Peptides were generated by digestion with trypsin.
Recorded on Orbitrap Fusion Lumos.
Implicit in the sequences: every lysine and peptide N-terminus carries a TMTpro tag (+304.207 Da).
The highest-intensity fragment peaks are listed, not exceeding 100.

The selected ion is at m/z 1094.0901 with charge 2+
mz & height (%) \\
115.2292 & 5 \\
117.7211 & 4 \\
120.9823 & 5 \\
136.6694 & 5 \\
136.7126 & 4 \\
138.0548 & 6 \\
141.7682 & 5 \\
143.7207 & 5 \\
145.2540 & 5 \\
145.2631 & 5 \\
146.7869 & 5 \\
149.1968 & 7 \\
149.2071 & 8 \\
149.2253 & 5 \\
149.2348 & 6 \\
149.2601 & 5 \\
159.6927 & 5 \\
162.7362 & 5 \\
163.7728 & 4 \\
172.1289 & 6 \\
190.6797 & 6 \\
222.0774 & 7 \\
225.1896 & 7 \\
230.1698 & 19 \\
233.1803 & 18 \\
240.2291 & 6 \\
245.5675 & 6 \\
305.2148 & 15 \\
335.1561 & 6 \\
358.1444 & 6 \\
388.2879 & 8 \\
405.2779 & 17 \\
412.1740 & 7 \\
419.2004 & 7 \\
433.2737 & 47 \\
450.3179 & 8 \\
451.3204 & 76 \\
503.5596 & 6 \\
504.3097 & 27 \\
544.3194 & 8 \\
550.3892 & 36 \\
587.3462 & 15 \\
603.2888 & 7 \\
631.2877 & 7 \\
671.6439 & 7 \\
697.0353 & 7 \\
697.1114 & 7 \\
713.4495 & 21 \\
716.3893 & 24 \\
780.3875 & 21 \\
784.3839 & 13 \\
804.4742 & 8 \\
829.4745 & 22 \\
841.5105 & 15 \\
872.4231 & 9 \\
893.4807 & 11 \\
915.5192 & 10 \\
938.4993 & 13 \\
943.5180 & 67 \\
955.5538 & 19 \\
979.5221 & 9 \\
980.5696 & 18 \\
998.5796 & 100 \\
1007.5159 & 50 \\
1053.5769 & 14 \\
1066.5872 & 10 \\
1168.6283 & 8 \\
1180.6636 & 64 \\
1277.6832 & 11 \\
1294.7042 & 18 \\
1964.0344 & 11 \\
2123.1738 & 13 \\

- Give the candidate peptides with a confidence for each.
  QAM[Oxidation]ELNPQNQYVK
Estimated probability: 99%

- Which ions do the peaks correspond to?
  305.21: whole tag
405.28: a1+
433.27: b1+
451.32: y1+
504.31: b2+
550.39: y2+
587.35: b3-CH4SO+
631.29: int(PQNQY)
713.45: y3+
716.39: b4-CH4SO+
780.39: b4+
829.47: b5-CH4SO+
841.51: y4+
893.48: b5+
943.52: b6-CH4SO+
955.55: y5+
979.52: a6+
1007.52: b6+
1066.59: y6-NH3+
1168.63: b8-CH4SO+
1180.66: y7+
1277.68: y8-NH3+
1294.70: y8+

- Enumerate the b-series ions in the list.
  b1, b2, b4, b5 and b6.

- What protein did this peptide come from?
  Uncharacterized protein (Ifit3b, Q3UAB1), residues 206 to 218.

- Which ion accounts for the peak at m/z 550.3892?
  The signal at m/z 550.3892 is annotated y2+: the last 2 residues (VK), charge 1+.

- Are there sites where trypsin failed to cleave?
  There are none.